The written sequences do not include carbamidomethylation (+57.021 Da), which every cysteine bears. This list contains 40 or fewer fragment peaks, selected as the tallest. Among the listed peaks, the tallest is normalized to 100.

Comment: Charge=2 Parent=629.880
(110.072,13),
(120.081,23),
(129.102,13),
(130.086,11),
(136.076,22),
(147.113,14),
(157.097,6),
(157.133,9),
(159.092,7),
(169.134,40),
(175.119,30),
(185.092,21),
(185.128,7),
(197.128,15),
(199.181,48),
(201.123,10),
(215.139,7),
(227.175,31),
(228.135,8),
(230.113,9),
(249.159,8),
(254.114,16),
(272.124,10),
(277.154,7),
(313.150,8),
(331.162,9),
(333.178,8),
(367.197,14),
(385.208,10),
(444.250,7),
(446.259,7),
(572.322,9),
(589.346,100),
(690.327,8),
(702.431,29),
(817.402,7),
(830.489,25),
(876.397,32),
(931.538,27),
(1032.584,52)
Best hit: LLTTQIPAFVR
Confidence: confident, 99%
PTMs: none
Calculated monoisotopic mass: 1257.7445 Da
Bond coverage: 6 of 10
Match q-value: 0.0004
Measured neutral mass: 1257.745 Da
Order taken from the database: P7-V10
Fragment annotation:
m/z 589.346: y5+
m/z 1032.584: y9+
m/z 199.181: a2+
m/z 227.175: b2+
m/z 175.119: y1+
m/z 702.431: y6+
m/z 931.538: y8+
m/z 830.489: y7+
m/z 120.081: Imm-F
m/z 197.128: internal LT-H2O
m/z 230.113: internal TQ
m/z 331.162: internal TTQ
m/z 572.322: y5-NH3+
m/z 313.150: internal TTQ-H2O
m/z 215.139: internal LT

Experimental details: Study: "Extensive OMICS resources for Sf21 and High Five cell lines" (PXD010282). Organisms in this study: Spodoptera frugiperda and Trichoplusia ni. Sample conditions: strain: Sf21; material: cells; extract: tryptic peptides, high pH reversed-phase prefractionated; method: MaxQuant Andromeda peak list, HCD FTMS. Enzymatic digestion was performed using trypsin. Multiply charged fragments may be listed at their singly charged m/z, since the data were charge-deconvoluted.